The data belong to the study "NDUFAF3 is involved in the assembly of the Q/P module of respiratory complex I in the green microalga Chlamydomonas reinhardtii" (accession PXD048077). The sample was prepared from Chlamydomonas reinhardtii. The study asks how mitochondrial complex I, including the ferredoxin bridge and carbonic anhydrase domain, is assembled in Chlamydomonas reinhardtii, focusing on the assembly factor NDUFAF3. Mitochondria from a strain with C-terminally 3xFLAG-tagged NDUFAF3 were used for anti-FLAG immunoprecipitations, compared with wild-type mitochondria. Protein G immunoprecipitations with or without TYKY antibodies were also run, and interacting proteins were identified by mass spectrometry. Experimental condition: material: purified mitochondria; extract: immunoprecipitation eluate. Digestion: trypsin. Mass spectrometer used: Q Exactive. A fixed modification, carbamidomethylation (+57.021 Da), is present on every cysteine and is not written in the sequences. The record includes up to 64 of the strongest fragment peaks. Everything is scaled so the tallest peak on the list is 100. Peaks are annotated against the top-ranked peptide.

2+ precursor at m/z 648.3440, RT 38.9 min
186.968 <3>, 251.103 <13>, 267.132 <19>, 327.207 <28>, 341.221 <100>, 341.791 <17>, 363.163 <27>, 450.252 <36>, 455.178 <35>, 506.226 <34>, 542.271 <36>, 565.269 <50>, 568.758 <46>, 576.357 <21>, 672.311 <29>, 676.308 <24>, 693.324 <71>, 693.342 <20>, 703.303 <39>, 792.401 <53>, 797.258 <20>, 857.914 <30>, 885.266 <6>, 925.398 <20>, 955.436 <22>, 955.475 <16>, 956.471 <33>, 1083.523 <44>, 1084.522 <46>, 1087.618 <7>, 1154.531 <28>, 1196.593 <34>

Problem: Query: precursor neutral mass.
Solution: Evaluating 2 × (m/z − 1.00728) gives 1294.673 Da.

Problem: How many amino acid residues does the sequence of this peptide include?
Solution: Peptide length = 10 residues.

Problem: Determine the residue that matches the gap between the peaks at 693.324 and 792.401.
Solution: gap=99.077; residue=valine (V); residue mass=99.068

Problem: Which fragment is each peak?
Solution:
450.25,y3
565.27,y4
693.32,y5
792.40,y6
955.48,y7
1083.52,y8
542.27,y8 2+
1196.59,y9
341.22,b3
676.31,y5-NH3
506.23,internal YVQD
1084.52,y8 isotope

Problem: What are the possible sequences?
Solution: {"VLQYVQDFQR": "confident"}

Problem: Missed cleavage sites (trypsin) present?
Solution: Missed sites: 0.

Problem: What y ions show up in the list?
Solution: y3, y4, y5, y6, y7, y8 and y9.

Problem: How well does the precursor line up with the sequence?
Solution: m/z calculated: 648.3408. Resulting error: +5.0 ppm.